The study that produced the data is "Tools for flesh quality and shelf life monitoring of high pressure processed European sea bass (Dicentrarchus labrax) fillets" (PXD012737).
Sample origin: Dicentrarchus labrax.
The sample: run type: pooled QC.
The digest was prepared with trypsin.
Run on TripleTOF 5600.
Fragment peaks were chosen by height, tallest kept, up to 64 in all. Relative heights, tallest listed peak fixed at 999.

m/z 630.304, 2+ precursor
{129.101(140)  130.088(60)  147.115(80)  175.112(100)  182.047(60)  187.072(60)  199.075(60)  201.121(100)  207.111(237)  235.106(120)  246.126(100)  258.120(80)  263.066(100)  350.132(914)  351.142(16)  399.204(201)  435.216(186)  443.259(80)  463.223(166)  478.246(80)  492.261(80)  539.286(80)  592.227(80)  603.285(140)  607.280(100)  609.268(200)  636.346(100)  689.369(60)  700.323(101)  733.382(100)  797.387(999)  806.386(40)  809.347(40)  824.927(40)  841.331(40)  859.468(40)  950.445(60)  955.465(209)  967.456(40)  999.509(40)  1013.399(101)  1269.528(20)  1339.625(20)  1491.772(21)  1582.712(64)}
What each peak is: 147.115: y1 +K, 603.285: y5, 700.323: y6 +P, 797.387: y7 +P, 399.204: y7++, 235.106: b2 +SF, 350.132: b3 +D, 463.223: b4 +I, 130.088: y1-NH3, 539.286: y5-CH4SO, 207.111: a2
Best hit: SFDIPPPPM(ox)DK [99%]
Mods: oxidation on M9
Formula: C57H86N12O18S
Calculated mass: 1258.5904 Da
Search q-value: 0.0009
Protein: Phosphoglycerate mutase (pgam2, A0A8P4GI10)
Residues: 119-129
Protein's organism: Dicentrarchus labrax
Order not shown by the fragments: S1-F2, P7-D10